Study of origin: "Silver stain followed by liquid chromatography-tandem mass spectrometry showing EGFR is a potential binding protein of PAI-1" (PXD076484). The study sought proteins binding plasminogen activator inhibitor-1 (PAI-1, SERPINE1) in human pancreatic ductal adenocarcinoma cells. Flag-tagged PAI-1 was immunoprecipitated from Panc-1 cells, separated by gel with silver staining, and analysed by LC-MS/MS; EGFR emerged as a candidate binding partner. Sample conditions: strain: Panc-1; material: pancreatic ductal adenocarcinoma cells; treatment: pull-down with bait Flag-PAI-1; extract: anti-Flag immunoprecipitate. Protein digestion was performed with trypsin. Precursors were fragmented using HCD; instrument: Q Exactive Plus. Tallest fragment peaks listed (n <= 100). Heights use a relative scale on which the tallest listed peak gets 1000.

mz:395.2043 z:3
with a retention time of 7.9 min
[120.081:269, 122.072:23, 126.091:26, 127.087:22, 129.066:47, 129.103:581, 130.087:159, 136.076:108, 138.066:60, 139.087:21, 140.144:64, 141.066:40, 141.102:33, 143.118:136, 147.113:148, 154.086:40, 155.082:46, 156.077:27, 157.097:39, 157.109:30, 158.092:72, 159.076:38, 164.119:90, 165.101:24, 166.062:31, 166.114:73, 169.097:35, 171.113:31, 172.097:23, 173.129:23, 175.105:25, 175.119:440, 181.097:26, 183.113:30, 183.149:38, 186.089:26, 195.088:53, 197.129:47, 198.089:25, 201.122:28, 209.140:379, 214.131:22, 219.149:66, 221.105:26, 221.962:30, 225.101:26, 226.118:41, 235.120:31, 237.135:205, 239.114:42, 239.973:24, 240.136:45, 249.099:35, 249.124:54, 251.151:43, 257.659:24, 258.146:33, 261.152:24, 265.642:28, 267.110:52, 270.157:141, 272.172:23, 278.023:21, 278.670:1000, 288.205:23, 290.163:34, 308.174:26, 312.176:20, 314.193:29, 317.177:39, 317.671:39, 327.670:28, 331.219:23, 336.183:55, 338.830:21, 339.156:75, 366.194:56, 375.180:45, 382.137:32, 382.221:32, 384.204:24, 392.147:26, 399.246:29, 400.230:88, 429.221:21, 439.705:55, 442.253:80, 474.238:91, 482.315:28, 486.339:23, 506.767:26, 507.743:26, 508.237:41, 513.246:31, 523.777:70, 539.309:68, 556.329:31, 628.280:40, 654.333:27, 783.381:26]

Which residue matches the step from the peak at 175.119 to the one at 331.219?
Gap 156.100: arginine (R), residue mass 156.101.

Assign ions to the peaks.
y1 175.119
y2 331.219
y2²⁺ 166.114
y4 556.329
y4²⁺ 278.670
y5²⁺ 336.183
y7²⁺ 474.238
y8²⁺ 523.777
b2 237.135
b3 384.204
b4 513.246
b5 628.280
y1-H2O 157.109
y1-NH3 158.092
y2-NH3 314.193
y3-NH3 442.253
y4-NH3 539.309
y4-NH3²⁺ 270.157
y5-NH3 654.333
y5-NH3²⁺ 327.670
y6-NH3 783.381
b3-H2O 366.194
a2 209.140
internal PQ 226.118
internal PQR 382.221
internal FED 392.147
F immonium 120.081

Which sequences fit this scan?
1. HVFEDPQRR	very strong, 99%